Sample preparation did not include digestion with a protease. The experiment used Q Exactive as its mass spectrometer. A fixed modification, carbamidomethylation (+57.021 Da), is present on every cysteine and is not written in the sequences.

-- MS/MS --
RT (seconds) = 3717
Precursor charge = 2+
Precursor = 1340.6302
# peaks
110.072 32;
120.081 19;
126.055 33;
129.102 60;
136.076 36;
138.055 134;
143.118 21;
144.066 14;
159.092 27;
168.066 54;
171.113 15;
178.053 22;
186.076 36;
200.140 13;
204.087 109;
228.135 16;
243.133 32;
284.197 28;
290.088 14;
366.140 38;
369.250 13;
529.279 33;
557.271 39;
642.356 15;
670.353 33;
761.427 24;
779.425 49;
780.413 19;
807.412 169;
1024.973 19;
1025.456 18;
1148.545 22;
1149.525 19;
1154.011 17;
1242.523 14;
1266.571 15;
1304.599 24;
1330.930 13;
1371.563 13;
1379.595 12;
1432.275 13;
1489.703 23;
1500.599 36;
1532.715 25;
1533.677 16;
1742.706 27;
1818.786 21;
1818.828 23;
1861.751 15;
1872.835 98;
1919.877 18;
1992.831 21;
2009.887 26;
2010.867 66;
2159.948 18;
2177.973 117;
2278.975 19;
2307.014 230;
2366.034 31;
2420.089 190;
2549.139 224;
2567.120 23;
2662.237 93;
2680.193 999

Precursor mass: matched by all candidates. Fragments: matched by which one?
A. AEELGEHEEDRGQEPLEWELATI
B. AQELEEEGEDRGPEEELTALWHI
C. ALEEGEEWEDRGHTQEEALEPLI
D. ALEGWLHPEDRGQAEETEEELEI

Option D. Compare the matched b and y ions: 1 for A, 1 for B, 1 for C and 15 for D.

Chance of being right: 0.90
Annotated peaks: y13 = 1532.715 | y17 = 2010.867 | b5 = 557.271 | b6 = 670.353 | b7 = 807.412 | b10 = 1148.545 | b13 = 1489.703 | b16 = 1818.828 | b17 = 1919.877 | b18^2 = 1024.973 | b19 = 2177.973 | b20 = 2307.014 | b20^2 = 1154.011 | b21 = 2420.089 | b22 = 2549.139 | y2-18 = 243.133 | b19-18 = 2159.948 | b22-17^2 = 1266.571 | a5 = 529.279 | a6 = 642.356 | imm. H = 110.072 | imm. W = 159.092